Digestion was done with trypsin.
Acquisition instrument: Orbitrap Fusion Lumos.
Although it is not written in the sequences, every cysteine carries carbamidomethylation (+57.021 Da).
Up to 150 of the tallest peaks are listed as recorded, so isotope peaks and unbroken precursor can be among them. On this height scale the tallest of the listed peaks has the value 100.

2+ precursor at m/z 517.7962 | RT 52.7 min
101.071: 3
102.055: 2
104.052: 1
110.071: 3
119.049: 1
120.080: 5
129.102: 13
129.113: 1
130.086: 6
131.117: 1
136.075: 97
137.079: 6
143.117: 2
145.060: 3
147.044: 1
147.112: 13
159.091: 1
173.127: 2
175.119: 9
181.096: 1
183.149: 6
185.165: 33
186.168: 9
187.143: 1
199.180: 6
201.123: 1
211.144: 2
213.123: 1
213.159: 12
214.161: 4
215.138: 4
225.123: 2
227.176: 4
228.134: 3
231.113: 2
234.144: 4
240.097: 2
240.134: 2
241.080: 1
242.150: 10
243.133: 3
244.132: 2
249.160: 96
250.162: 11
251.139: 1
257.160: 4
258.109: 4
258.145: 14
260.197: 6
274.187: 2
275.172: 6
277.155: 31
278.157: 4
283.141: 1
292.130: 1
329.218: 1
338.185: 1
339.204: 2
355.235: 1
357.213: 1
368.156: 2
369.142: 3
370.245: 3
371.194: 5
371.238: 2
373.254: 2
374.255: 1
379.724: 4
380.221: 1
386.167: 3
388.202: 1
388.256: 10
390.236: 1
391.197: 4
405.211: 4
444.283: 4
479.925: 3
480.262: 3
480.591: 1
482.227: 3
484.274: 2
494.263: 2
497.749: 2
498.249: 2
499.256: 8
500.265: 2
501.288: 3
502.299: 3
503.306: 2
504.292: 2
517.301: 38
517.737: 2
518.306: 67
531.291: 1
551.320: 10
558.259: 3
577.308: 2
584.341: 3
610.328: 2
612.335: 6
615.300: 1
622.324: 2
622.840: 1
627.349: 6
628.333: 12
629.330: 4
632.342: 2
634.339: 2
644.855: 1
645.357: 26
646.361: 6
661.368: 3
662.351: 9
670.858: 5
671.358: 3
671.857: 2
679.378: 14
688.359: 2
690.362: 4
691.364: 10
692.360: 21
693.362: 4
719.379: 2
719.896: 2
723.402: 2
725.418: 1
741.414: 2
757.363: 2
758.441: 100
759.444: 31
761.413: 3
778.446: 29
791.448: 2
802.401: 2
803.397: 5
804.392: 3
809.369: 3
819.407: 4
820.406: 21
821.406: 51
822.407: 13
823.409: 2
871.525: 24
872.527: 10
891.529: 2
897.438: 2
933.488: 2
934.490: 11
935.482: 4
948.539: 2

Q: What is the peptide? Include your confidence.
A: YLLQEQLK 99%

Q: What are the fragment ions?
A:
101.071 → imm Q
102.055 → imm E
129.102 → y1-H2O
130.086 → y1-NH3
136.075 → imm Y
137.079 → imm Y 13C
147.112 → y1
199.180 → LL-CO internal
227.176 → LL internal
240.097 → QE-H2O internal
242.150 → LQ internal
249.160 → a2
250.162 → a2 13C
258.109 → QE internal
260.197 → y2
277.155 → b2
278.157 → b2 13C
355.235 → LLQ internal
368.156 → QEQ-H2O internal
370.245 → y3-H2O
371.194 → LQE internal
379.724 → y6 2+
386.167 → QEQ internal
388.256 → y3
390.236 → b3
484.274 → LLQE internal
627.349 → y5-H2O
628.333 → y5-NH3
645.357 → y5
646.361 → y5 13C
741.414 → y6-NH3
758.441 → y6
759.444 → y6 13C
871.525 → y7
872.527 → y7 13C
Likely also present: SGIVQYLQK, 2+, precursor 518.29. Ions: b2 145.060, b3 258.145, y2 275.172, b4 357.213, y4 551.320, y5 679.378, y6 778.446, y7 891.529